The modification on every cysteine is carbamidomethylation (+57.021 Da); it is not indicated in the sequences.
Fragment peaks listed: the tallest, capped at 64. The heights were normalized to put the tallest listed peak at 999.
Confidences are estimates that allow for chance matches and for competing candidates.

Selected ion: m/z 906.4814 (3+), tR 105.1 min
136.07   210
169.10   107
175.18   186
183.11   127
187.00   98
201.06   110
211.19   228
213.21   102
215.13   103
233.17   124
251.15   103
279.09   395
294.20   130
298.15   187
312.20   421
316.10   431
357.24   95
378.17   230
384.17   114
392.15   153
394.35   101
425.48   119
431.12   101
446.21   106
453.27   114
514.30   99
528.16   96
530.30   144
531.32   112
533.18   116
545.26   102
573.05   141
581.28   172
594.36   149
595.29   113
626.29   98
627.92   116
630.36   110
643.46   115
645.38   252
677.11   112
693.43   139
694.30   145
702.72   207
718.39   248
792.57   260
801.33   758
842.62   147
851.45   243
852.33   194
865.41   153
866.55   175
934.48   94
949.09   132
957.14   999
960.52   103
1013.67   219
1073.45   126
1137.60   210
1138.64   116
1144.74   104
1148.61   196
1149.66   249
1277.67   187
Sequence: YDVTDVLPLTPVQQGLLFHSTFAR
Conf.: almost certain
Not ruled out: none
Mods: none; Calculated mass: 2716.4225 Da; Error: -0.0 ppm; Explained intensity: 30%; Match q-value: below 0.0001; Source protein: Linear gramicidin synthetase subunit D (mps2, Q3L891); Location: 1087-1110
Matched peaks: 175.18 y1; 581.28 y5; 718.39 y6; 865.41 y7; 1148.61 y10; 801.33 y14++; 851.45 y15++; 1277.67 y23++; 279.09 b2; 378.17 b3; 594.36 b5; 693.43 b6; 960.52 y8-H2O; 251.15 a2; 136.07 imm(Y)

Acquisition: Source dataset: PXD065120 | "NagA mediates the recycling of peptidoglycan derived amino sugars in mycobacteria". The sample under study is from Mycolicibacterium smegmatis. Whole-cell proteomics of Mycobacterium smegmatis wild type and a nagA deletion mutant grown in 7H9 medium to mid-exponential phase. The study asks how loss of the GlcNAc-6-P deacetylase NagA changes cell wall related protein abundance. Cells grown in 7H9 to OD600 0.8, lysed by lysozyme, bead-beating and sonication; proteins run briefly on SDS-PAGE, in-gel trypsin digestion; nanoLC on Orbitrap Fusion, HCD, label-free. The sample: material: whole cells; medium: Middlebrook 7H9; time: mid-exponential phase (OD600 0.8); genotype: nagA deletion mutant. The protease used was trypsin. Acquisition instrument: Orbitrap Fusion. Fragments were measured at unit resolution, so match them within 0.5 m/z.